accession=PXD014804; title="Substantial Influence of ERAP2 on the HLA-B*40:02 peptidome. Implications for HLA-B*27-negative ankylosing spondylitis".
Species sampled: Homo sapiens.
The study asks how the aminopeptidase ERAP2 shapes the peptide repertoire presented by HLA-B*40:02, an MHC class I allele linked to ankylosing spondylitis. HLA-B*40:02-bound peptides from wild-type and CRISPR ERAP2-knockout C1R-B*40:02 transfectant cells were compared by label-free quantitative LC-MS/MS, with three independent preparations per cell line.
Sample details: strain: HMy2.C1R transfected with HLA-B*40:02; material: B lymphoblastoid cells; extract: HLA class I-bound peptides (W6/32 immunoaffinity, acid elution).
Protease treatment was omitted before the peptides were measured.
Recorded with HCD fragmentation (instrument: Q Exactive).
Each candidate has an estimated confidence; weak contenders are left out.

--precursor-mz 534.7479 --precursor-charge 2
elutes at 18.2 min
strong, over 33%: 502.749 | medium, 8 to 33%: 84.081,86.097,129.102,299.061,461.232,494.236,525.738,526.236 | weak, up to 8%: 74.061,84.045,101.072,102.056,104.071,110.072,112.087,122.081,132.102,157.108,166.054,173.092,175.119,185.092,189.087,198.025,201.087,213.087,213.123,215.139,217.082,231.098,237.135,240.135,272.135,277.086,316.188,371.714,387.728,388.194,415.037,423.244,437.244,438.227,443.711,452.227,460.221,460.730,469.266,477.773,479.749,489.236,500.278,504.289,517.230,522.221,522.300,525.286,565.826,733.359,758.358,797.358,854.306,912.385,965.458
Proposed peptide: RDYSPRQM(ox) - very high
Theoretical neutral mass: 1067.4818 Da
Mass error: -0.5 ppm
Intensity explained: 55%
Organism: Homo sapiens
Order not fixed by the main ion series: Y3-S4, P5-R6
Ion assignments:
  84.045 imm. Q-NH3
  101.072 imm. Q
  102.056 y1-CH4SO
  112.087 imm. R-NH3
  166.054 y1
  272.135 b2
  277.086 y2-NH3
  388.194 b6(2+)
  443.711 b7-NH3(2+)
  452.227 b7(2+)
  494.236 a4
  502.749 p-CH4SO(2+)
  522.221 b4
  525.738 p-H2O(2+)
  526.236 p-NH3(2+)
  733.359 y6-CH4SO
  758.358 b6-NH3
  797.358 y6
  912.385 y7